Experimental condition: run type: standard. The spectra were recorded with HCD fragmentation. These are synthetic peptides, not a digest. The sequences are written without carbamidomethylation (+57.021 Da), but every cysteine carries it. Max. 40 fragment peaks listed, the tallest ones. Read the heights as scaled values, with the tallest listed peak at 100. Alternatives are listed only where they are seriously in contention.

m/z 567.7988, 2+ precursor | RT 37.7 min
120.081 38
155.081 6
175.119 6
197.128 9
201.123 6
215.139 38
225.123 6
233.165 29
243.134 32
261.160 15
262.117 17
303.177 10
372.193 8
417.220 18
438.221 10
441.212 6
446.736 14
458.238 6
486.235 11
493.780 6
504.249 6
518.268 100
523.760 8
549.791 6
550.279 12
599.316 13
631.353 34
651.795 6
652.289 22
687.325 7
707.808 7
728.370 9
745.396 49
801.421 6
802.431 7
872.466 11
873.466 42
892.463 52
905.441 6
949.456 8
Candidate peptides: {"ELFNITNGAR": "near certain"}
PTMs: none
Molecular formula: C49H79N15O16
Calculated monoisotopic mass: 1133.5829 Da
Precursor mass error: +0.1 ppm
Measured neutral mass: 1133.583 Da
Order not shown by the fragments: E1-L2, G8-A9
Explained peaks:
- 175.119: y1
- 303.177: y3
- 417.220: y4
- 518.268: y5
- 631.353: y6
- 745.396: y7
- 892.463: y8
- 446.736: y8(2+)
- 243.134: b2
- 504.249: b4
- 728.370: y7-NH3
- 438.221: y8-NH3(2+)
- 225.123: b2-H2O
- 372.193: b3-H2O
- 486.235: b4-H2O
- 599.316: b5-H2O
- 215.139: a2
- 233.165: int LF-CO
- 261.160: int LF
- 262.117: int FN
- 120.081: imm F